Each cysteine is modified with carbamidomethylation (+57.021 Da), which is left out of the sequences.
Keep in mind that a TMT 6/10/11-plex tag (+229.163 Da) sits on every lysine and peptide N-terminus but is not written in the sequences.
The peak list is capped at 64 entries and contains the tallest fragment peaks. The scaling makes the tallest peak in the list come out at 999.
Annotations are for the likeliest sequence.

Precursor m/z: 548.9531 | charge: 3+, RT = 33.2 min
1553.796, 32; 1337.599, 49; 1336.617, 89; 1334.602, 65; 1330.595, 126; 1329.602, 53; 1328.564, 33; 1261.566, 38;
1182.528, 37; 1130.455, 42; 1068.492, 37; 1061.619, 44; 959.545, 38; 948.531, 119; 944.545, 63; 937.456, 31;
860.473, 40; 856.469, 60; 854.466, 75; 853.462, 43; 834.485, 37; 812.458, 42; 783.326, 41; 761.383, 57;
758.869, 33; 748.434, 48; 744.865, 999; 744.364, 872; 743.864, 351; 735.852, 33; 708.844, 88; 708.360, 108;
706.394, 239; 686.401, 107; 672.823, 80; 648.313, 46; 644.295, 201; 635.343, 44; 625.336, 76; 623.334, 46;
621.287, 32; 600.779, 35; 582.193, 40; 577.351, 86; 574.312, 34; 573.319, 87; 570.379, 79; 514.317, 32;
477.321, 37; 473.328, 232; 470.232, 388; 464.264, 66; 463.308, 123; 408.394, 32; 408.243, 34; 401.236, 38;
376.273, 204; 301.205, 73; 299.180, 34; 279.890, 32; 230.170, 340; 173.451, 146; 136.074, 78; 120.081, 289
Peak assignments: -
Peptide matches: unknown
Neutral mass: 1643.837 Da

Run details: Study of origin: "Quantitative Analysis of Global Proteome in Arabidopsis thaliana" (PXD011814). Organism(s): Arabidopsis thaliana. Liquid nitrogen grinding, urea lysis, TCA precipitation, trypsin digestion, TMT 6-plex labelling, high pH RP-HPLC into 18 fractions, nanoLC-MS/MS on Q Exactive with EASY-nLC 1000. Conditions of this sample: material: seedling. Protease used: trypsin. Spectra were recorded on Q Exactive using HCD fragmentation.